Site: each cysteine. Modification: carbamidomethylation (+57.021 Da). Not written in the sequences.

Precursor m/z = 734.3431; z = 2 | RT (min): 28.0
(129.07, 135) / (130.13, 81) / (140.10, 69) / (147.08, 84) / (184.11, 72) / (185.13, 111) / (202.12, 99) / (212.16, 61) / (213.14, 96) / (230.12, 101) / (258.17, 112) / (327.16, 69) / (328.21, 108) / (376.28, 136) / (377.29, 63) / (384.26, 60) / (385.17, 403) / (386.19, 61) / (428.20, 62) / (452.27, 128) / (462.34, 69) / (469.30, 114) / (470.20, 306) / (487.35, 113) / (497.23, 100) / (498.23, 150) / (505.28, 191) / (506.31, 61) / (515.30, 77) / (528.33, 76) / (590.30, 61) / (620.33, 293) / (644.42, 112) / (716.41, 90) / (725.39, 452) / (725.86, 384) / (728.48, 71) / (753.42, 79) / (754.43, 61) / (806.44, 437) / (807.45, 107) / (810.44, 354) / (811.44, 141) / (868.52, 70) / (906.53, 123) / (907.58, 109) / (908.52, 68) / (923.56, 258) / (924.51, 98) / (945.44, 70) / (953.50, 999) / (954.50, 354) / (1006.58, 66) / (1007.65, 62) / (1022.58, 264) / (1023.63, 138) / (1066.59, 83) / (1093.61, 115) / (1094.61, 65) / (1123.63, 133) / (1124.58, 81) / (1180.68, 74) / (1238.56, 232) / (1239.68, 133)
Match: QTDGIFWDETQK, very high
Monoisotopic mass: 1466.6678 Da
Bonds covered: 9 of 11
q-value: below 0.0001
Protein's organism: Nitrosopumilus maritimus
Observed mass: 1466.672 Da
Labelled peaks: y7 (953.50), parent-H2O²⁺ (725.39), y6 (806.44), b4-NH3 (385.17), y7 13C (954.50), y5 (620.33), y10 (1238.56), y4 (505.28), b5-NH3 (498.23), y3 (376.28), y1-H2O (129.07), y10 13C (1239.68), y9 (1123.63), a5 or y4-H2O (487.35), y2-NH3 (258.17), b6-H2O (644.42), b3-NH3 (328.21), y6 13C (807.45), b2 (230.12), b5-H2O (497.23), a2 (202.12), b2-NH3 (213.14), y1 (147.08), y8 (1066.59), y9 13C (1124.58), b5 (515.30), b8-H2O (945.44), b3-H2O (327.16), y4 13C (506.31), b2-H2O (212.16), b4-NH3 13C (386.19), b4-H2O (384.26)

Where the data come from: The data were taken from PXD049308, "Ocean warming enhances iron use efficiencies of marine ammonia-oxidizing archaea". Origin (species): Nitrosopumilus maritimus SCM1. Sample conditions: strain: SCM1; material: whole cells; medium: trace metal clean medium with 1 mM ammonia. Proteolysis was carried out with trypsin. MS/MS acquired on Orbitrap Fusion. Fragments were measured at unit resolution, so match them within 0.5 m/z.